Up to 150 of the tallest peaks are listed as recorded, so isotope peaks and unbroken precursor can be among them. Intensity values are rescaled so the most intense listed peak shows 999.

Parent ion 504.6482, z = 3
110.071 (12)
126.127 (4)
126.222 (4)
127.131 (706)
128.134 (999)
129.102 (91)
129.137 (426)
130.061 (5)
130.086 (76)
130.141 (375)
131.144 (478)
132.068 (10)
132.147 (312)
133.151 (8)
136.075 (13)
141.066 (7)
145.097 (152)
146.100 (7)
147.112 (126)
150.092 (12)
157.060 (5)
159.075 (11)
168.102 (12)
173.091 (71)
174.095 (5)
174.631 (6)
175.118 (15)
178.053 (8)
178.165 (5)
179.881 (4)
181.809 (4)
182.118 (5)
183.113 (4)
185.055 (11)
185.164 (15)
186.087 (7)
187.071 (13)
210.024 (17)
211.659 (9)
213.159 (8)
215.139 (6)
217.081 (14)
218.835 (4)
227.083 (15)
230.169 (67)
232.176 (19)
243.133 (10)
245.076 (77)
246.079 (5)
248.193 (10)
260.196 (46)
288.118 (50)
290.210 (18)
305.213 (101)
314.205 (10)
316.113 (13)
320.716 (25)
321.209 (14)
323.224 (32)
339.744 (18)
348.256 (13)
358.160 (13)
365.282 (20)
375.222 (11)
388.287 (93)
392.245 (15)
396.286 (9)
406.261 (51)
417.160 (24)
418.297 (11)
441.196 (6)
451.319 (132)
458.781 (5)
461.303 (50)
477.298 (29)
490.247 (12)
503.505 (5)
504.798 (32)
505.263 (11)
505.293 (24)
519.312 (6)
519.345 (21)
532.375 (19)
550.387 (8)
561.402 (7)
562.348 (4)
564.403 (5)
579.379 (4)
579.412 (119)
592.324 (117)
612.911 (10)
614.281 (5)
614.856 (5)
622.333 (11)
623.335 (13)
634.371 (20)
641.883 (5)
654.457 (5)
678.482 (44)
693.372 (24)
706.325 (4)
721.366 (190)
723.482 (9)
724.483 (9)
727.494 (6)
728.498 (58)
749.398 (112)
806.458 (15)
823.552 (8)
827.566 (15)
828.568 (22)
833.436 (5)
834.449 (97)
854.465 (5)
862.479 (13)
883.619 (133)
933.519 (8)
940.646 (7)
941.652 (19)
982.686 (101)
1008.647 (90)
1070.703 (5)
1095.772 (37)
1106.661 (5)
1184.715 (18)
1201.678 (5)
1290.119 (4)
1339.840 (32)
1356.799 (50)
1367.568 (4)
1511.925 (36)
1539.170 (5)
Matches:
1) TADELVK[TMTpro]K[TMTpro], firm
Mods: a TMTpro tag on K7 and a TMTpro tag on K8; Elemental formula: C55[13C]14H120N12[15N]4O20; Precursor mass error: +0.8 ppm; Explained intensity: 62%; Bond coverage: 6 of 7; Neutral mass: 1510.923 Da; Residues the ladder does not order: T1-A2
Fragment annotation:
* 451.32 = y1
* 883.62 = y2
* 982.69 = y3
* 1095.77 = y4
* 612.91 = y5++
* 1339.84 = y6
* 173.09 = b2
* 288.12 = b3
* 417.16 = b4
* 145.10 = a2
* 1511.93 = precursor
* 316.11 = internal-ADE
* 358.16 = internal-DEL
* 305.21 = whole tag
* 126.13 = reporter
* 127.13 = reporter
* 128.13 = reporter
* 129.14 = reporter
* 130.14 = reporter
* 131.14 = reporter
* 132.15 = reporter
* 133.15 = reporter
* 146.10 = a2 iso1
* 174.10 = b2 iso1

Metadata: The protease used was trypsin. Measured on Orbitrap Exploris 480. Charge deconvolution was applied to those fragments whose charge was readable.